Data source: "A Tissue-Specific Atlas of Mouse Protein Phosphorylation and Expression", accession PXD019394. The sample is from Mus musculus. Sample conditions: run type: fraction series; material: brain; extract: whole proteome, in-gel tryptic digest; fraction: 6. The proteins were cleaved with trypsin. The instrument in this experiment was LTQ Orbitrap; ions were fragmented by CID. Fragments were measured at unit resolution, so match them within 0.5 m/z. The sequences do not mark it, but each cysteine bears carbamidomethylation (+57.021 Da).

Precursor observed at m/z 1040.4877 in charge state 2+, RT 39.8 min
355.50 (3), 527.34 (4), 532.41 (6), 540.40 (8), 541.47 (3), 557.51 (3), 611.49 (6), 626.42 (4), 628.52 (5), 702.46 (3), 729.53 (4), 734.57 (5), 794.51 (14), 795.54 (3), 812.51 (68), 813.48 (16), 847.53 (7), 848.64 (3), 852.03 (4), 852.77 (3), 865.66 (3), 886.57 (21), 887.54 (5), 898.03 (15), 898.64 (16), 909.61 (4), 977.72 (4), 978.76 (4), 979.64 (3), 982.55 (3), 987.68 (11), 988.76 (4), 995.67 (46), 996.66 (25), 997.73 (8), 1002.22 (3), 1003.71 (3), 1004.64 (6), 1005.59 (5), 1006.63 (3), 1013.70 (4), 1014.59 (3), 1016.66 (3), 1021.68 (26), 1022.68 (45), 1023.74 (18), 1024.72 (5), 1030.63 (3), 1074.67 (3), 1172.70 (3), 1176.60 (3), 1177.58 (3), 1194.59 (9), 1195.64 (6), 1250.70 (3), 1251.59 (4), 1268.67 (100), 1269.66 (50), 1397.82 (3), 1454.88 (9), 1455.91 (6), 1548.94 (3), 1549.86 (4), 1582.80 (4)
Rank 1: LGDPDGAGEPPSTPSGLGAGGDR
Match confidence: very high, 99%
Modified residues: none
Calculated monoisotopic mass: 2078.9505 Da
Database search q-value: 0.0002
Protein: Dystrophia myotonica WD repeat-containing protein (Dmwd, Q08274)
Location: 100-122
Taxon: Mus musculus
Measured neutral mass: 2078.961 Da
Order not shown by the fragments: L1-D3, P4-D5, G6-A7, P14-S15, G16-L17, G18-R23
Peak labels: 527.34 [a6] | 532.41 [y6] | 626.42 [b7] | 628.52 [y7-NH3] | 702.46 [y8] | 794.51 [b9-H2O] | 795.54 [b9-H2O isotope] | 812.51 [b9] | 813.48 [b9 isotope] | 886.57 [y10] | 887.54 [y10 isotope] | 898.03 [y20 2+] | 909.61 [b10] | 987.68 [y11] | 988.76 [y11 isotope] | 1074.67 [y12] | 1176.60 [b13-H2O] | 1194.59 [b13] | 1195.64 [b13 isotope] | 1250.70 [y14-H2O] | 1268.67 [y14] | 1269.66 [y14 isotope] | 1397.82 [y15] | 1454.88 [y16] | 1455.91 [y16 isotope] | 1548.94 [b17] | 1549.86 [b17 isotope] | 1582.80 [y18]